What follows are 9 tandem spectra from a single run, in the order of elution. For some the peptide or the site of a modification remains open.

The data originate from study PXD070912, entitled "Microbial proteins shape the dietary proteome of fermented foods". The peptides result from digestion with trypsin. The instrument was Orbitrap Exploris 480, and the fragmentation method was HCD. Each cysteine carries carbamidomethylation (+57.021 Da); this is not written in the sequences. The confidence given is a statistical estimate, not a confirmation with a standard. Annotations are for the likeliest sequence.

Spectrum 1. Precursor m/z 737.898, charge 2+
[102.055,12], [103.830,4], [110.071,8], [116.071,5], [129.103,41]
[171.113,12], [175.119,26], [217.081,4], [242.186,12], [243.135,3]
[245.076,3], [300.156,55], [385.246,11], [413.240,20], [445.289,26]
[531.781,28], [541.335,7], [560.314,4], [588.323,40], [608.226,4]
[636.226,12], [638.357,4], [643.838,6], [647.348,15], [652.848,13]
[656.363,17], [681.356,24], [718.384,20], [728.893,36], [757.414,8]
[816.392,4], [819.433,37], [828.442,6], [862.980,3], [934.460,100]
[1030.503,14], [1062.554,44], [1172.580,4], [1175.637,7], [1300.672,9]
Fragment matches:
  175.119 y1
  445.289 y4
  560.314 y5
  647.348 y6
  718.384 y7
  819.433 y8
  934.460 y9
  1062.554 y10
  531.781 y10^2+
  1175.637 y11
  588.323 y11^2+
  652.848 y12^2+
  681.356 y13^2+
  171.113 b2
  300.156 b3
  413.240 b4
  541.335 b5
  656.363 b6
  757.414 b7
  828.442 b8
  1030.503 b10
  1172.580 b12
  1300.672 b13
  643.838 y12-H2O^2+
  638.357 b6-H2O
  385.246 a4
  728.893 precursor-H2O^2+
  217.081 int DT
  242.186 int LK
  243.135 int EL
  102.055 Imm-E
Peptide matches:
1. LGELKDTASDAAKR (99%)
Explained intensity: 88%
Residues whose order the peaks leave open: none

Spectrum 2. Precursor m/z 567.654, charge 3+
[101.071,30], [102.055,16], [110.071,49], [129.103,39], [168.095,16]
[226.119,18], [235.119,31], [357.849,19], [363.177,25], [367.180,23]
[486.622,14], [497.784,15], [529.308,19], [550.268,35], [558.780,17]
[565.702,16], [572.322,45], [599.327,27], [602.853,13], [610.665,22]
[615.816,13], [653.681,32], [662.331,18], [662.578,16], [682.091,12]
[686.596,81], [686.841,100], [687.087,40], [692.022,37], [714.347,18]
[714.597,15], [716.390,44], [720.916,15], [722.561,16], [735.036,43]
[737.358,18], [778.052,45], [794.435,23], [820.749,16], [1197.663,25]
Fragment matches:
  599.327 y10^2+
  716.390 y12^2+
  794.435 y14^2+
  1197.663 b11
  129.103 y1-H2O
  101.071 Imm-Q
  110.071 Imm-H
Peptide matches:
1. LGVPHPLQQNLNKDK (90%)
Explained intensity: 21%
Residues whose order the peaks leave open: G2-V3, P4-H5, P6-L11, N12-K15

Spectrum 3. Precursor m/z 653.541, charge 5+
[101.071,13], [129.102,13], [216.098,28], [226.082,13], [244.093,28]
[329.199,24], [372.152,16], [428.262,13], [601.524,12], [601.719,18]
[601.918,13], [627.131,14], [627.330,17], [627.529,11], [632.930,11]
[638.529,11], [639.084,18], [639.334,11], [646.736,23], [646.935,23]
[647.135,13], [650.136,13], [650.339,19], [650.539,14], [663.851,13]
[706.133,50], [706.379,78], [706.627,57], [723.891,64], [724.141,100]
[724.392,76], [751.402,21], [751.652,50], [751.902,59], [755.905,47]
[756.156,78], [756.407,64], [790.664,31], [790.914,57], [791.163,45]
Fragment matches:
  329.199 y3
  428.262 y4
  244.093 b2
  372.152 b3
  226.082 b2-H2O
  216.098 a2
  650.136 precursor-NH3^5+
  101.071 Imm-Q
  650.339 precursor-NH3^5+ 13C
  650.539 precursor-NH3^5+ 13C2
Peptide matches:
1. NEQAGLVGHRDVTDVTGDRGVTVTETKVPGR (60%)

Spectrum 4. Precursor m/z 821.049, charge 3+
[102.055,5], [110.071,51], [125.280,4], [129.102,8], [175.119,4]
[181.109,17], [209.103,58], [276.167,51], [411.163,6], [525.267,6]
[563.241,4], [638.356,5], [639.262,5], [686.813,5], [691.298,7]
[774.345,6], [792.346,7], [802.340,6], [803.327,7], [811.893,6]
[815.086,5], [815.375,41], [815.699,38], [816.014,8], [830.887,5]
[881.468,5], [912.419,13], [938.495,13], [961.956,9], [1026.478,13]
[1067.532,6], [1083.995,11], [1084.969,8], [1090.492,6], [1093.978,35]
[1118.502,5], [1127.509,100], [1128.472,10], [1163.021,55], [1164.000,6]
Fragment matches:
  1090.492 y9
  209.103 b2
  411.163 b4
  639.262 b6
  802.340 b7
  129.102 y1-H2O
  1118.502 y19-NH3^2+
  181.109 a2
  774.345 a7
  815.375 precursor-NH3^3+
  102.055 Imm-E
  110.071 Imm-H
Peptide matches:
1. HASDEVYLGQRDNPNWTDDTK (90%)
Explained intensity: 32%
Residues whose order the peaks leave open: H1-A2, S3-D4, E5-V6, L8-D12, N13-K21

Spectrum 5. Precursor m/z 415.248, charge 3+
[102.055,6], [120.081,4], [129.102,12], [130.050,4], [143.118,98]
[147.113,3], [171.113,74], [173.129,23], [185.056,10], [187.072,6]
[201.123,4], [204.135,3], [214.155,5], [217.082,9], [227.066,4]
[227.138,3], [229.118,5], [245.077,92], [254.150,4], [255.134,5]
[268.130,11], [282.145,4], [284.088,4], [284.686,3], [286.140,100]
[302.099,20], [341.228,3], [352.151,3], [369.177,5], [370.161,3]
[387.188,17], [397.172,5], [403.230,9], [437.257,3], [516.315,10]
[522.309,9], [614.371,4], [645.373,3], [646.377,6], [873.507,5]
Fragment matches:
  147.113 y1
  646.377 y5
  873.507 y7
  437.257 y7^2+
  522.309 y9^2+
  201.123 b2
  129.102 y1-H2O
  173.129 a2
  102.055 Imm-E
Peptide matches:
1. SLGLNIEKIEK (90%)
Explained intensity: 12%
Residues whose order the peaks leave open: S1-L2, G3-L4, N5-I6, E7-E10

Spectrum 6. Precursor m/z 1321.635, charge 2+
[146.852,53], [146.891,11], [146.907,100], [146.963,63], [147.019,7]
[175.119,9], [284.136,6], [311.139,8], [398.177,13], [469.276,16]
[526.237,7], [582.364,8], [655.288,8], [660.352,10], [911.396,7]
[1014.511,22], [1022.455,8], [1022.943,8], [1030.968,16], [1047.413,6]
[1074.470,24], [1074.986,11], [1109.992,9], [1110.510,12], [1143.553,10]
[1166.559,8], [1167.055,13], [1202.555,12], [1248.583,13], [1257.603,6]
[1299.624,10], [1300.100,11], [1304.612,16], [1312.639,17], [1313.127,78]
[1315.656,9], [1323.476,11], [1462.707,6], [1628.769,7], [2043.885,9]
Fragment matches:
  175.119 y1
  660.352 y5
  1014.511 y8
  1143.553 y9
  1030.968 y17^2+
  1257.603 y22^2+
  469.276 b6
  582.364 b7
  1628.769 b16
  2043.885 y17-NH3
  1022.455 y17-NH3^2+
  1312.639 precursor-H2O^2+
  1313.127 precursor-NH3^2+
Peptide matches:
1. GALGVAIPGCPETFEEPQEQSNRR (90%)
Explained intensity: 32%
Residues whose order the peaks leave open: G1-A2, L3-A6, P8-E15, P17-E19, Q20-R23

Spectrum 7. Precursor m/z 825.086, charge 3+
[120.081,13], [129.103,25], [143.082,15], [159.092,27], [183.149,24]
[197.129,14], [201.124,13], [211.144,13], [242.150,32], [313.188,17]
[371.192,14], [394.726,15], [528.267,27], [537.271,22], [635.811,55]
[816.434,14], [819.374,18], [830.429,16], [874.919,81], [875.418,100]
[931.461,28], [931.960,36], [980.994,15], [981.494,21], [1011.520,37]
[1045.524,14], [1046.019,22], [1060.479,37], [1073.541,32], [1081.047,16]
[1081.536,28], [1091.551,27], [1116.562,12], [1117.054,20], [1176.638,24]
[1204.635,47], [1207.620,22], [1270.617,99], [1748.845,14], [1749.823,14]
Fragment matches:
  1207.620 y11
  1748.845 y16
  874.919 y16^2+
  931.461 y17^2+
  980.994 y18^2+
  1045.524 y19^2+
  1081.047 y20^2+
  1116.562 y21^2+
  143.082 b2
  242.150 b3
  313.188 b4
  371.192 int VAAE
  120.081 Imm-F
  875.418 y16^2+ 13C
  931.960 y17^2+ 13C
  981.494 y18^2+ 13C
  1046.019 y19^2+ 13C
  1117.054 y21^2+ 13C
Peptide matches:
1. AAVAAEVIPAEDEPKFNPFSGTGR (90%)
Explained intensity: 44%
Residues whose order the peaks leave open: P9-E13, P14-R24
Apparently also in the isolation window: VSVRNPYSTSIPICEINYSFK/3 at m/z 825.42, with b7 816.434, y8 1060.479, b10 1091.551, b11 1204.635, y10 1270.617

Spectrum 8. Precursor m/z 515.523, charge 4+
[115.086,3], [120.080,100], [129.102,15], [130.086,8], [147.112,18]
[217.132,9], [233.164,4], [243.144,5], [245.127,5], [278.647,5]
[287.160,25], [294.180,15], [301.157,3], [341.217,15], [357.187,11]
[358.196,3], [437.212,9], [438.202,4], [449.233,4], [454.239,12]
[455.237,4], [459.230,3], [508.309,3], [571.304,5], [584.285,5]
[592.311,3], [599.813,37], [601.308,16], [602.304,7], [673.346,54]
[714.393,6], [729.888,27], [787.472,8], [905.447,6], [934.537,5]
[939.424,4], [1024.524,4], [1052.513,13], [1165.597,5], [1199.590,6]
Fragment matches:
  147.112 y1
  294.180 y2
  508.309 y4
  571.304 y9^2+
  599.813 y10^2+
  673.346 y11^2+
  449.233 y11^3+
  729.888 y12^2+
  243.144 b2
  357.187 b3
  454.239 b4
  601.308 b5
  301.157 b5^2+
  714.393 b6
  129.102 y1-H2O
  130.086 y1-NH3
  437.212 b4-NH3
  584.285 b5-NH3
  217.132 int PF-CO
  245.127 int PF
  120.080 Imm-F
Peptide matches:
1. NKNPFLFGSNRFETLFK (99%)
Explained intensity: 75%
Residues whose order the peaks leave open: N1-K2, S9-E13, T14-L15

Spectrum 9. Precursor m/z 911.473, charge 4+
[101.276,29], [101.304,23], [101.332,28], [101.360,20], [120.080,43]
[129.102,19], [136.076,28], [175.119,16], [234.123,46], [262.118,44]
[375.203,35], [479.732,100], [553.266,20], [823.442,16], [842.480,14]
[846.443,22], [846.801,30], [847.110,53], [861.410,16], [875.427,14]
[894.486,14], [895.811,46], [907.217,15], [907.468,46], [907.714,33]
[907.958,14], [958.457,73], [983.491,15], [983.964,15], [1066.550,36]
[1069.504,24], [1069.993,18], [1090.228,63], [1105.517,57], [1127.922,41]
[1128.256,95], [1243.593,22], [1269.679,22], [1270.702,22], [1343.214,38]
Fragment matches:
  175.119 y1
  861.410 y8
  958.457 y9
  479.732 y9^2+
  1105.517 y10
  553.266 y10^2+
  1066.550 y28^3+
  1090.228 y29^3+
  1127.922 y30^3+
  262.118 b2
  375.203 b3
  875.427 b8
  1269.679 b22^2+
  1343.214 b23^2+
  895.811 b23^3+
  234.123 a2
  907.217 precursor-NH3^4+
  120.080 Imm-F
  907.468 precursor-NH3^4+ 13C
  907.714 precursor-NH3^4+ 13C2
  907.958 precursor-NH3^4+ 13C3
  1128.256 y30^3+ 13C
Peptide matches:
1. NFLAGEKDNVVRQIERQVQELAFPGSAQDVER (90%)
Explained intensity: 69%
Residues whose order the peaks leave open: N1-F2, G5-D8, N9-A22, G25-E31